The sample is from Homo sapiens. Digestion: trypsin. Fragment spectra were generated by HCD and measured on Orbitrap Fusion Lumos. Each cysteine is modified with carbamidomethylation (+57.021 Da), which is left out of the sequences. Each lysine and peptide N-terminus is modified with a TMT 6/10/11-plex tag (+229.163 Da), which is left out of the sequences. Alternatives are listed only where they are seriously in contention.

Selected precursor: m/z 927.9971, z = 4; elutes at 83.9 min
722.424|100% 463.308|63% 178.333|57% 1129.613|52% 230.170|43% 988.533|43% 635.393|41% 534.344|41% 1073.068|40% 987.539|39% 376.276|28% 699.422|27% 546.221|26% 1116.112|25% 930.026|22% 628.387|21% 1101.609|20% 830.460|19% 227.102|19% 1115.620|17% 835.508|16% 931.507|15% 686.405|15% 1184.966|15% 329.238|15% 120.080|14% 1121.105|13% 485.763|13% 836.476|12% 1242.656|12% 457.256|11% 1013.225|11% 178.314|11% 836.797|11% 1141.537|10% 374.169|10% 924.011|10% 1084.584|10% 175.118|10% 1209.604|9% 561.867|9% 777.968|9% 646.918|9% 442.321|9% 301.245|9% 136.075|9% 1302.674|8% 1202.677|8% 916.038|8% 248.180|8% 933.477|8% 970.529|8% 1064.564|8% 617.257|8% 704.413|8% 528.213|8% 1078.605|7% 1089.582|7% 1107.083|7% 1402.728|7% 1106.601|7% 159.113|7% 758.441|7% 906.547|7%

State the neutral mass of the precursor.
That works out to 3707.959 Da: (m/z − 1.00728) × 4.

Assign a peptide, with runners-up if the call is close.
VLGEAMTGISQNAKN(deam)GNLPEFGDAISTASK
Est. probability: 0.95

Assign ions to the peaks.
[(722.424, "y5"), (463.308, "y2"), (1129.613, "b18(2+)"), (230.170, "tag ion"), (988.533, "b8"), (635.393, "y4"), (534.344, "y3"), (1073.068, "b17(2+)"), (987.539, "b15(2+)"), (376.276, "y1"), (699.422, "b5"), (546.221, "internal-PEFGD"), (930.026, "b14(2+)"), (628.387, "b4"), (1101.609, "b9"), (830.460, "b6"), (227.102, "internal-PE"), (835.508, "y6"), (931.507, "b7"), (329.238, "b1"), (120.080, "immonium F"), (1121.105, "b18-17(2+)"), (1242.656, "b20(2+)"), (374.169, "internal-PEF"), (442.321, "b2"), (301.245, "a1"), (970.529, "b8-18"), (1064.564, "b17-17(2+)"), (617.257, "internal-PEFGDA"), (704.413, "y5-18"), (906.547, "y7")]